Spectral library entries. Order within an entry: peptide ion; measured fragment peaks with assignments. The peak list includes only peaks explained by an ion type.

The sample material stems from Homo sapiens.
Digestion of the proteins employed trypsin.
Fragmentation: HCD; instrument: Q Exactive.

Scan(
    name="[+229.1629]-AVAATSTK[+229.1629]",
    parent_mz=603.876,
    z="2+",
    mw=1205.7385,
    peaks={143.082: (2.4, "int. AA"), 230.171: (100.0, "cleaved tag"), 273.213: (26.2, "a1"), 301.208: (56.3, "b1"), 372.282: (14.0, "a2"), 376.276: (26.6, "y1"), 400.277: (32.2, "b2"), 443.320: (3.7, "a3"), 471.317: (29.1, "b3"), 477.323: (13.6, "y2"), 514.358: (2.3, "a4"), 542.352: (21.6, "b4"), 546.343: (6.7, "y3-H2O"), 564.354: (15.2, "y3"), 594.875: (3.0, "precursor-H2O++"), 643.398: (14.5, "b5"), 665.405: (20.8, "y4"), 712.420: (3.0, "b6-H2O"), 736.440: (19.5, "y5"), 807.478: (31.4, "y6"), 906.545: (16.8, "y7")}
)
Conf.: 99%